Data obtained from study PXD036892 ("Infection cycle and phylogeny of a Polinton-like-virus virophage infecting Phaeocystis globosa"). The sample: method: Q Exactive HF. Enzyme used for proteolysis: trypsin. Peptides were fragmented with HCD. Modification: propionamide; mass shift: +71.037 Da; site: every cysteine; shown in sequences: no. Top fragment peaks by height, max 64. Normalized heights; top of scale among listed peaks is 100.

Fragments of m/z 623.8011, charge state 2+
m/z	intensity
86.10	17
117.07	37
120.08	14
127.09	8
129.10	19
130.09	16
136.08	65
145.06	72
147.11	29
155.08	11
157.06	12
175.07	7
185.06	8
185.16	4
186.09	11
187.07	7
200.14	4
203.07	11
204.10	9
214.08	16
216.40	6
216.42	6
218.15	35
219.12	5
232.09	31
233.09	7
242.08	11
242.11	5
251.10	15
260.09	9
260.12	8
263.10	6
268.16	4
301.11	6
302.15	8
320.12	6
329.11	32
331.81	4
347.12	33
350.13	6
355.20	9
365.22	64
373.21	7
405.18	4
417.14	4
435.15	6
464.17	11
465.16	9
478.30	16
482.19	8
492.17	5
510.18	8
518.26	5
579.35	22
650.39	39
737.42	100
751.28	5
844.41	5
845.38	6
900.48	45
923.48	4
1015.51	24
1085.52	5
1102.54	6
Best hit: SGSDYSATIFAK [firm, 99%]
PTMs: none
Elemental formula: C55H83N13O20
Calculated monoisotopic mass: 1245.5877 Da
Intensity explained: 82%
Neutral mass: 1245.588 Da
Annotation: [(86.10, "imm(L/I)"), (117.07, "a2"), (120.08, "imm(F)"), (129.10, "y1-H2O"), (130.09, "y1-NH3"), (136.08, "imm(Y)"), (145.06, "b2"), (147.11, "y1"), (175.07, "int SD-CO"), (185.06, "int SD-H2O"), (200.14, "y2-H2O"), (203.07, "int SD"), (204.10, "a3"), (214.08, "b3-H2O"), (218.15, "y2"), (232.09, "b3"), (233.09, "int YS-H2O"), (242.08, "int GSD-H2O"), (242.11, "int SAT-H2O"), (251.10, "int YS"), (260.09, "int GSD"), (260.12, "int SAT"), (329.11, "b4-H2O"), (347.12, "b4"), (365.22, "y3"), (373.21, "int SATI"), (478.30, "y4"), (482.19, "a5"), (492.17, "b5-H2O"), (510.18, "b5"), (579.35, "y5"), (650.39, "y6"), (737.42, "y7"), (900.48, "y8"), (1015.51, "y9"), (1102.54, "y10")]